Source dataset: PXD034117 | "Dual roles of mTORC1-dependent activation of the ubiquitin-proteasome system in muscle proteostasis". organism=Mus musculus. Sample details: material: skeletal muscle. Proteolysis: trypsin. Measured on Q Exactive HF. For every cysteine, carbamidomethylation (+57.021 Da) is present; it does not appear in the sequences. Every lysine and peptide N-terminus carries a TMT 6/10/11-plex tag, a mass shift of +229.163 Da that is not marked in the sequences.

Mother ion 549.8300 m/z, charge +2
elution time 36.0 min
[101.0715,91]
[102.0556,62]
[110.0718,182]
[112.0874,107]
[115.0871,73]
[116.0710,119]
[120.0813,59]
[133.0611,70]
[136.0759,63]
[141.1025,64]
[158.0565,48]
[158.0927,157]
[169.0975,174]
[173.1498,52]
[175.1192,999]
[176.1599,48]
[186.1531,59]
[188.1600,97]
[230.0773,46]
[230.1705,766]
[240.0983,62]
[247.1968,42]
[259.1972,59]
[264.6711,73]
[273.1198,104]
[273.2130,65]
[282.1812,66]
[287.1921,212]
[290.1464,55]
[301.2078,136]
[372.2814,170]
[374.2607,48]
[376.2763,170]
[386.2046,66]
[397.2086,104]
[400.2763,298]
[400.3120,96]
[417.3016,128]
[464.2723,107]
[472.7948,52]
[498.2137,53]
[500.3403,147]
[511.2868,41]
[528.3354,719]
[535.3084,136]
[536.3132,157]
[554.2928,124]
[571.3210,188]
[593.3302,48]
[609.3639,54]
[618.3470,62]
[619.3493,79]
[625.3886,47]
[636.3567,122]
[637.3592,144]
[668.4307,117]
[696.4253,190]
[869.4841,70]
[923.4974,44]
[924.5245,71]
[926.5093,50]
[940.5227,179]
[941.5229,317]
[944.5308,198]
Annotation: 175.1192 -> y1, 290.1464 -> y2, 571.3210 -> y5, 287.1921 -> b1, 400.2763 -> b2, 528.3354 -> b3, 625.3886 -> b4, 696.4253 -> b5, 158.0927 -> y1-NH3, 273.1198 -> y2-NH3, 386.2046 -> y3-NH3, 554.2928 -> y5-NH3, 259.1972 -> a1, 372.2814 -> a2, 500.3403 -> a3, 668.4307 -> a5, 141.1025 -> int PA-CO, 169.0975 -> int PA, 282.1812 -> int PAL, 397.2086 -> int PALD, 101.0715 -> imm. Q, 112.0874 -> imm. R-NH3, 230.1705 -> cleaved tag
Candidate: GLQPALDR, probability 99%
Modifications: only the fixed ones
Formula: C45[13C]4H84N13[15N]O14
Intensity explained: 57%
Cleavages seen: 7 of 7
Protein match: Raftlin (Rftn1, Q6A0D4)
Measured neutral mass: 1097.645 Da
Stretches of unproven order: none